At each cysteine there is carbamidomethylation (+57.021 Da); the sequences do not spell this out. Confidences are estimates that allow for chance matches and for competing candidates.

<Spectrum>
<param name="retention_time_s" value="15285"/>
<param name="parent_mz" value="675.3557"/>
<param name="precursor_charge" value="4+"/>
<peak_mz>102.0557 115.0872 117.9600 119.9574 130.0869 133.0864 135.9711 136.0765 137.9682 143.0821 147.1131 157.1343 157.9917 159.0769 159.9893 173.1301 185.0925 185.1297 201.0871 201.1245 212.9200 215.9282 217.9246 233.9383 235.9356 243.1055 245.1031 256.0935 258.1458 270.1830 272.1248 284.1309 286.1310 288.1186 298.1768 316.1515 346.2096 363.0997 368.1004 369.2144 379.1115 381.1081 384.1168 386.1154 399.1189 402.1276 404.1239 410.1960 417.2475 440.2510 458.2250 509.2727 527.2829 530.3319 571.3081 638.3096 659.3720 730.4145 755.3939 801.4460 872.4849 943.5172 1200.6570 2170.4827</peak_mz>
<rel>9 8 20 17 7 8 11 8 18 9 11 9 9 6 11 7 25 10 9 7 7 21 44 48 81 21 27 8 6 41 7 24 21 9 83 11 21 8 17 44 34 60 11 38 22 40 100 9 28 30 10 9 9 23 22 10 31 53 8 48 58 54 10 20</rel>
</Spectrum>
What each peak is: 102.0557 immonium E, 115.0872 AA-CO internal, 130.0869 y1-NH3, 143.0821 AA internal, 147.1131 y1, 157.1343 AI-CO internal, 159.0769 AS internal, 173.1301 SL-CO internal, 185.0925 b2, 185.1297 AI internal, 201.0871 AE internal, 201.1245 SL internal, 258.1458 y2-NH3, 270.1830 a3, 272.1248 AAE internal, 288.1186 ASE internal, 298.1768 b3, 316.1515 SEV internal, 346.2096 y3, 369.2144 b4, 417.2475 y4, 440.2510 b5, 509.2727 b6-H2O, 527.2829 b6, 530.3319 y5, 638.3096 b7-H2O, 659.3720 y6, 730.4145 y7, 755.3939 b8, 801.4460 y8, 872.4849 y9, 943.5172 y10, 1200.6570 y13
Peptide matches:
1. [Acetyl]-AAIAASEVLVDSAEEGSLAAAAELAAQK - very strong, 99%
Modifications: acetylation on the N-terminus; Elemental formula: C115H192N30O44; Precursor error: +8.4 ppm; Explained intensity: 47%; Order taken from the database: A1-A2, E7-V8, L9-E15, G16-L18, A26-Q27

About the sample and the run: Sample species: Homo sapiens. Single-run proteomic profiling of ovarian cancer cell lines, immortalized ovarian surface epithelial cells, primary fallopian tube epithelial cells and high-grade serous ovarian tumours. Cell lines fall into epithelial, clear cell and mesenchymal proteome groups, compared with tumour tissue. Recorded for this sample: material: cell line; strain: TYKNU. Proteolysis was carried out with trypsin. Ion dissociation was performed by HCD.